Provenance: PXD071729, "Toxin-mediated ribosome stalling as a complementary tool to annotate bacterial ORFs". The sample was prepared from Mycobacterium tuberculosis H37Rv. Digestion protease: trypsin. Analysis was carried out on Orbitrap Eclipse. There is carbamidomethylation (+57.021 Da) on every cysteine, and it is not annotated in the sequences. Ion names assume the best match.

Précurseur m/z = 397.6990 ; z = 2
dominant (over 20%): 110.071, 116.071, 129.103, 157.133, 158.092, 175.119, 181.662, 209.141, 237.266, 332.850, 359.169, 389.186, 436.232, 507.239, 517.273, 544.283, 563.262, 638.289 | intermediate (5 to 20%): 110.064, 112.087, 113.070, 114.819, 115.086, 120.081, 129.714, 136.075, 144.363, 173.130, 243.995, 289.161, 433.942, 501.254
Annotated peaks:
175.12,y1 +R
289.16,y3 +GG
436.23,y4 +F
638.29,y6 +SD
359.17,b3 +RSD
563.26,b5 +FG
158.09,y1-NH3
389.19,precursor-NH3++
112.09,immonium R-NH3
120.08,immonium F
Rank 1: RSDFGGR (confident)
Modifications: none
Molecular formula: C32H51N13O11
Monoisotopic mass: 793.3831 Da
Error: +0.4 ppm
Bond coverage: 5 of 6
Source protein: Probable reductase (Rv1869c, P95146)
Location: 25-31
Taxon: Mycobacterium tuberculosis
Measured neutral mass: 793.383 Da
Order not fixed by the main ion series: S2-D3